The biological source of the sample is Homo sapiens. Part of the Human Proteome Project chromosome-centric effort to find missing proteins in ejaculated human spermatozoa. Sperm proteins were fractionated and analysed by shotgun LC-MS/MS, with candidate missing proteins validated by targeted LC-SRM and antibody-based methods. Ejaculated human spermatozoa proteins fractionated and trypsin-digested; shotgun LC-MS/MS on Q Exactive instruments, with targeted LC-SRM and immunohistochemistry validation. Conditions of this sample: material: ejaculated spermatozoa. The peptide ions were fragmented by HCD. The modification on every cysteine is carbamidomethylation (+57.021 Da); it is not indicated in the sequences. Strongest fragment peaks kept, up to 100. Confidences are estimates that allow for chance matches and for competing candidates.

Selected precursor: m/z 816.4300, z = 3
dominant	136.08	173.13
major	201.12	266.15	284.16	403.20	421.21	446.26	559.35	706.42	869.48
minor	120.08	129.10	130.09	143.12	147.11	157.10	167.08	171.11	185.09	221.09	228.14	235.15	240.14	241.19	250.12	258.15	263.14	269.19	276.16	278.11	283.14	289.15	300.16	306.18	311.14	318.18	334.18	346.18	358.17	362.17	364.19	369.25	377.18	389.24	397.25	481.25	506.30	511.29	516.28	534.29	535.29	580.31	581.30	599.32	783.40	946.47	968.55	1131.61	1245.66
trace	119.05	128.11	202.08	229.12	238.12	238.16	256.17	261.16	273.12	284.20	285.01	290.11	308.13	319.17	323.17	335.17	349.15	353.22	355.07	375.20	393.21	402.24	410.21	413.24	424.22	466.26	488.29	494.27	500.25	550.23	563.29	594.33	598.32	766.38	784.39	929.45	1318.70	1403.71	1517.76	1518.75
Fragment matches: 147.11 is y(1) | 276.16 is y(2) | 389.24 is y(3) | 446.26 is y(4) | 559.35 is y(5) | 706.42 is y(6) | 869.48 is y(7) | 968.55 is y(8) | 1245.66 is y(10) | 1517.76 is y(13) | 201.12 is b(2) | 364.19 is b(3) | 421.21 is b(4) | 534.29 is b(5) | 1131.61 is b(11) | 129.10 is y(1)-H2O | 130.09 is y(1)-NH3 | 258.15 is y(2)-H2O | 346.18 is b(3)-H2O | 403.20 is b(4)-H2O | 516.28 is b(5)-H2O | 173.13 is a(2) | 393.21 is a(4) | 506.30 is a(5) | 143.12 is GI-CO internal | 157.10 is PS-CO internal | 167.08 is PS-H2O internal | 171.11 is GI internal | 185.09 is PS internal | 202.08 is NS internal | 221.09 is YG internal | 228.14 is IN internal | 235.15 is YV-CO internal | 250.12 is NY-CO internal | 261.16 is FL internal | 263.14 is YV internal | 266.15 is PSV-H2O internal | 273.12 is NSA internal | 278.11 is NY internal | 283.14 is YF-CO internal | 284.16 is PSV internal | 284.20 is LGL internal | 300.16 is GLE internal | 311.14 is YF internal | 318.18 is FLG internal | 334.18 is IYG internal | 349.15 is ANY internal | 377.18 is NYV internal | 397.25 is IPSV internal | 410.21 is VYF internal | 413.24 is LGLE internal | 424.22 is YFL internal | 481.25 is YFLG internal | 511.29 is PSVIN internal | 598.32 is PSVINS internal | 120.08 is F immonium | 136.08 is Y immonium | 1518.75 is y(13) M+1
ID: SIYGIPSVINSANYVYFLGLEK [confident]
Chemical formula: C116H175N25O33
Precursor error: -4.2 ppm
Explained intensity: 81%
Taxon: Homo sapiens
Measured neutral mass: 2446.268 Da